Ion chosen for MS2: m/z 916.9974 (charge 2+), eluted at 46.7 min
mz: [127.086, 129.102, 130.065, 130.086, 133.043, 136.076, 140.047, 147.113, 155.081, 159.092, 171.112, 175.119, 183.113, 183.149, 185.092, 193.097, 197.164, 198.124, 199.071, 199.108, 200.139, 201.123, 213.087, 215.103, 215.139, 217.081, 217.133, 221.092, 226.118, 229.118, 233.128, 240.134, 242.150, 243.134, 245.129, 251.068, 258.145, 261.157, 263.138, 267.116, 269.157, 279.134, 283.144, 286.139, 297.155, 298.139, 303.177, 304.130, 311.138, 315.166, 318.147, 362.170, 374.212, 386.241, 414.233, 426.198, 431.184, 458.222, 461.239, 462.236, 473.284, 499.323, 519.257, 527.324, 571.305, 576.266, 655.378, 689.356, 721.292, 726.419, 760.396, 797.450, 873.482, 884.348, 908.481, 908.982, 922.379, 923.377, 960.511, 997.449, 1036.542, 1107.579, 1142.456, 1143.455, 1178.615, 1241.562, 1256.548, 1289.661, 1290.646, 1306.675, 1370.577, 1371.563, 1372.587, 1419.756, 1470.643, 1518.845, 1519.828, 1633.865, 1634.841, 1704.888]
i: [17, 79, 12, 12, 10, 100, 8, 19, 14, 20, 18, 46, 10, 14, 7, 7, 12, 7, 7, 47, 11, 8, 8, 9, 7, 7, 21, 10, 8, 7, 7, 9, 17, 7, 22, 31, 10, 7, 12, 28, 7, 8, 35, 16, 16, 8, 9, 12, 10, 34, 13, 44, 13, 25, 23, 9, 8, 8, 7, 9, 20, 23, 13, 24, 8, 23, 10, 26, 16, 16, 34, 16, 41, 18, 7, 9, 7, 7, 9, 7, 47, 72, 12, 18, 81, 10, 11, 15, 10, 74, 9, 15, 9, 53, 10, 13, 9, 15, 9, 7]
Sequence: KADVLQAAYLASEVAQR
Probability: 99%
Formula: C80H133N23O26
Precursor error: +0.6 ppm
Share of listed intensity explained: 53%
Cleavages seen: 15 of 16
Stretches of unproven order: S12-E13
Marked peaks:
- 136.076: imm(Y)
- 1178.615: y11
- 1306.675: y12
- 1107.579: y10
- 1419.756: y13
- 1036.542: y9
- 175.119: y1
- 873.482: y8
- 315.166: b3
- 760.396: y7
- 689.356: y6
- 386.241: a4
- 527.324: b5
- 414.233: b4
- 499.323: a5
- 473.284: y4
- 171.112: VA internal
- 242.150: LQ internal
- 286.139: ADV internal
- 797.450: b8
- 297.155: b3-H2O
- 726.419: b7
- 1633.865: y15
- 1289.661: y12-NH3
- 374.212: y3
- 200.139: b2
- 655.378: b6
- 183.113: b2-NH3
- 960.511: b9
- 908.982: precursor-NH3++ M+1
- 303.177: y2
- 215.103: DV internal
- 298.139: b3-NH3
- 201.123: EV-CO internal
- 217.081: SE internal
- 1704.888: y16
- 908.481: precursor-NH3++
- 199.071: SE-H2O internal
- 229.118: EV internal

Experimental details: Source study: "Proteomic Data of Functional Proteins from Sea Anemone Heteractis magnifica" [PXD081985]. Sample conditions: organism: Heteractis magnifica; material: tentacle tissue. Proteolysis was carried out with trypsin. The mass spectrometer used was Q Exactive, with HCD as the fragmentation method.